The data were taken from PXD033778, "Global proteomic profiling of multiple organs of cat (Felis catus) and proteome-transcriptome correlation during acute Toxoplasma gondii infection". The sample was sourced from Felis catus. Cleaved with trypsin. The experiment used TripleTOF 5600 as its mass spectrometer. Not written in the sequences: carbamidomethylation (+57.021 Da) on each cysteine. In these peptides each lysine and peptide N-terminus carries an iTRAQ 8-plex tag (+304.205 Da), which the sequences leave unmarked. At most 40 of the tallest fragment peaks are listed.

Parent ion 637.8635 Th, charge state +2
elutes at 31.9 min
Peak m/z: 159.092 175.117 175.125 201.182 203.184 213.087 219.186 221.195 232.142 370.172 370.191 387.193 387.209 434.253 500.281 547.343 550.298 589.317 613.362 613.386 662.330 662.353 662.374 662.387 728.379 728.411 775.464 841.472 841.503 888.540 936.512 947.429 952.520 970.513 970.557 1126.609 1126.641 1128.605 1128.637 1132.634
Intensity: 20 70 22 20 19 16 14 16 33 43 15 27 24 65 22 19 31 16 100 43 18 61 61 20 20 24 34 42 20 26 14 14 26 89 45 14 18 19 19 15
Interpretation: EIDILPDR
Match confidence: 99%
PTMs: only the fixed ones
Molecular formula: C49[13C]7H95N14[15N]O18
Theoretical neutral mass: 1273.7185 Da
Precursor mass error: -4.7 ppm
Share of listed intensity explained: 44%
Bonds covered: 6 of 7
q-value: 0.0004
From protein: Protein-serine/threonine kinase (PDK4, A0ABI7WAR2)
Residues: 71-78
Protein's organism: Felis catus
Observed mass: 1273.712 Da
Residues the ladder does not order: P6-D7
Peak labels: 175.117 y1, 213.087 int. PD, 370.172 y3-NH3, 387.193 y3, 434.253 b1, 500.281 y4, 547.343 b2, 613.362 y5, 662.374 b3, 728.379 y6, 775.464 b4, 841.472 y7, 888.540 b5